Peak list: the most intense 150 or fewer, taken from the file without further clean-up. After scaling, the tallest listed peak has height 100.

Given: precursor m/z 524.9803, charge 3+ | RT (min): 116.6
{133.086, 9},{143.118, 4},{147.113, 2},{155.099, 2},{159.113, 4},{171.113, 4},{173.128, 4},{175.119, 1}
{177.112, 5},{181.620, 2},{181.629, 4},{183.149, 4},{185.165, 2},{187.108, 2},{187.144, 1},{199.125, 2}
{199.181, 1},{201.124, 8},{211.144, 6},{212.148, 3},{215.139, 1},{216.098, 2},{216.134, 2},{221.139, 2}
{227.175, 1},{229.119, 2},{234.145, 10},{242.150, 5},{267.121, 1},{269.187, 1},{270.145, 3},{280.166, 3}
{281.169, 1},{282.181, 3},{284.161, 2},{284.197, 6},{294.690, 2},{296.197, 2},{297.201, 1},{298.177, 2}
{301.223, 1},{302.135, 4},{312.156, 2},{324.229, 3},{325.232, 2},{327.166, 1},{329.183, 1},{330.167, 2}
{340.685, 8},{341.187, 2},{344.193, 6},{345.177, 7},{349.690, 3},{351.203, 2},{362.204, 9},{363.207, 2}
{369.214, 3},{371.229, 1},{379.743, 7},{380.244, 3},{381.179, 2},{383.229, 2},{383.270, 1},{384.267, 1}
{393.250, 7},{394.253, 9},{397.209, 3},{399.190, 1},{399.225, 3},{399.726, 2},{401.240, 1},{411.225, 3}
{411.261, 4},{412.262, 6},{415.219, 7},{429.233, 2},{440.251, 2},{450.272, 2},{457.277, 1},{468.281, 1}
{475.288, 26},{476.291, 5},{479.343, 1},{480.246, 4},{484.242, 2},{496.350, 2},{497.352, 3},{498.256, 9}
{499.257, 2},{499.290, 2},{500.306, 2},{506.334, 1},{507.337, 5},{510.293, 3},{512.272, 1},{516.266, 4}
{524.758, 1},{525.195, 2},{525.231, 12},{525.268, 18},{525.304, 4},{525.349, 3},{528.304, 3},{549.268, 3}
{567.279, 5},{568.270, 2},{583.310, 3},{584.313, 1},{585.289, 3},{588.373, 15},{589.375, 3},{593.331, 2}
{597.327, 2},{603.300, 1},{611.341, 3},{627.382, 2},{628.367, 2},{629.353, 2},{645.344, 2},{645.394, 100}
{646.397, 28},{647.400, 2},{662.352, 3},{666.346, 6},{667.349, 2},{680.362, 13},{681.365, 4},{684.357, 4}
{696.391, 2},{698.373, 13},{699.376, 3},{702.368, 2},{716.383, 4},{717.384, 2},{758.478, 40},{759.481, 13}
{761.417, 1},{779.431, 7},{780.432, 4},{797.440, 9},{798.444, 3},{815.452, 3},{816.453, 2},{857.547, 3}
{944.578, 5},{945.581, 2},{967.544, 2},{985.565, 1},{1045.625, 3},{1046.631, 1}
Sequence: LSVDLTSVLGLLQSK, probability 0.99
Mods: none; Monoisotopic mass: 1571.9134 Da; Cleavages seen: 12 of 14; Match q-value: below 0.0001; Order not shown by the fragments: L1-S2, V3-D4
Labelled peaks: 147.11 [y1], 234.15 [y2], 362.20 [y3], 475.29 [y4], 588.37 [y5], 294.69 [y5 2+], 645.39 [y6], 758.48 [y7], 379.74 [y7 2+], 857.55 [y8], 944.58 [y9], 1045.63 [y10], 201.12 [b2], 415.22 [b4], 528.30 [b5], 629.35 [b6], 716.38 [b7], 815.45 [b8], 985.57 [b10], 216.13 [y2-H2O], 344.19 [y3-H2O], 345.18 [y3-NH3], 457.28 [y4-H2O], 627.38 [y6-H2O], 628.37 [y6-NH3], 371.23 [y7-NH3 2+], 282.18 [b3-H2O], 397.21 [b4-H2O], 510.29 [b5-H2O], 611.34 [b6-H2O], 698.37 [b7-H2O], 797.44 [b8-H2O], 967.54 [b10-H2O], 173.13 [a2], 500.31 [a5], 143.12 [internal LG-CO], 159.11 [internal SV-CO], 171.11 [internal LG], 187.11 [internal SV], 187.14 [internal LT-CO], 199.18 [internal LL-CO], 215.14 [internal LT], 216.10 [internal QS], 227.18 [internal LL], 229.12 [internal DL], 242.15 [internal LQ], 284.20 [internal LGL], 302.14 [internal SVD], 312.16 [internal DLT-H2O], 329.18 [internal LQS], 330.17 [internal DLT], 401.24 [internal LTSV], 429.23 [internal VDLT], 363.21 [y3 iso1], 380.24 [y7 2+ iso1], 476.29 [y4 iso1], 589.38 [y5 iso1], 646.40 [y6 iso1], 647.40 [y6 iso2], 699.38 [b7-H2O iso1], 717.38 [b7 iso1], 759.48 [y7 iso1], 798.44 [b8-H2O iso1], 816.45 [b8 iso1], 945.58 [y9 iso1], 1046.63 [y10 iso1]

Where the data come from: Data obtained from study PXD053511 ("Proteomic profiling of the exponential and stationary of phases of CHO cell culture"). The sample derives from Cricetulus griseus. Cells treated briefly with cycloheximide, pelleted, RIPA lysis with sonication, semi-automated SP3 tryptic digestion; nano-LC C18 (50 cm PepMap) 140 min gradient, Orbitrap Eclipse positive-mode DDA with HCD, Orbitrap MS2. Sample conditions: strain: CHO-K1GS (non-antibody producing); material: cell pellet; medium: CD FortiCHO with 4 mM L-glutamine; treatment: cycloheximide before harvest; dose: 100 µg/ml for 5 min; time: 96 h (exponential phase). Proteins were cut into peptides with trypsin. Spectra from Orbitrap Eclipse, fragmentation method HCD.